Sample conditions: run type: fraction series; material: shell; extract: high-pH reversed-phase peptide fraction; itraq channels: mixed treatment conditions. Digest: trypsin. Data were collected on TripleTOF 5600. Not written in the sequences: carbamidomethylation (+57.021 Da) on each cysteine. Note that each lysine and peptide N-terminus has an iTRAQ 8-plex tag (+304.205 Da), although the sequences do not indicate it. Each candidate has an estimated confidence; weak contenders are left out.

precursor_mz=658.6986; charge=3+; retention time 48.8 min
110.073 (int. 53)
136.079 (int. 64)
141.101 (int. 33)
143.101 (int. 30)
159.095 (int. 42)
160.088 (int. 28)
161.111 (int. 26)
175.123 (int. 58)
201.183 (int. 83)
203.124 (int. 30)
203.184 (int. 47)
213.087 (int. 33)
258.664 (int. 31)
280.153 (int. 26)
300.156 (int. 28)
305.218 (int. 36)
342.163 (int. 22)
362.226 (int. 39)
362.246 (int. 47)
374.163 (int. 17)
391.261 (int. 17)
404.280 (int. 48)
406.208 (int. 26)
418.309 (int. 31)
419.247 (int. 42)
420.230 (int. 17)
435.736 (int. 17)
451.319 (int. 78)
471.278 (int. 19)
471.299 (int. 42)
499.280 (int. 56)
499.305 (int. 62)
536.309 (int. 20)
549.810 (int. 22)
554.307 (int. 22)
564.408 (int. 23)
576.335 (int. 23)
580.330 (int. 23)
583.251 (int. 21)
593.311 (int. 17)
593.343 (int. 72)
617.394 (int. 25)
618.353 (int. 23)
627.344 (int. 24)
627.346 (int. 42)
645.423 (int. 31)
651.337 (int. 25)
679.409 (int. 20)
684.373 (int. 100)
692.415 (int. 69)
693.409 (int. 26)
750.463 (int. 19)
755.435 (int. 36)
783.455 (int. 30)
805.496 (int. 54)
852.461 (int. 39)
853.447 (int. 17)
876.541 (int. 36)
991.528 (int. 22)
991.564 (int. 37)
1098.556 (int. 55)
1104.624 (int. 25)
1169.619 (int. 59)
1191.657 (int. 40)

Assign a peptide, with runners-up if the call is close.
GHQGVSLDALVGIFTR [99%]

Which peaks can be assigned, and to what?
536.309 (y4) | 593.343 (y5) | 692.415 (y6) | 805.496 (y7) | 876.541 (y8) | 991.564 (y9) | 1104.624 (y10) | 1191.657 (y11) | 627.346 (b3) | 684.373 (b4) | 783.455 (b5) | 435.736 (b6++) | 1169.619 (b9) | 406.208 (y3-NH3) | 852.461 (b6-H2O) | 853.447 (b6-NH3) | 471.299 (a2) | 300.156 (int. LDA) | 110.073 (immonium H)

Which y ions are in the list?
y4, y5, y6, y7, y8, y9, y10 and y11.

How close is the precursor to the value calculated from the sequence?
Compared with the calculated m/z (658.7073), the error amounts to -13.2 ppm.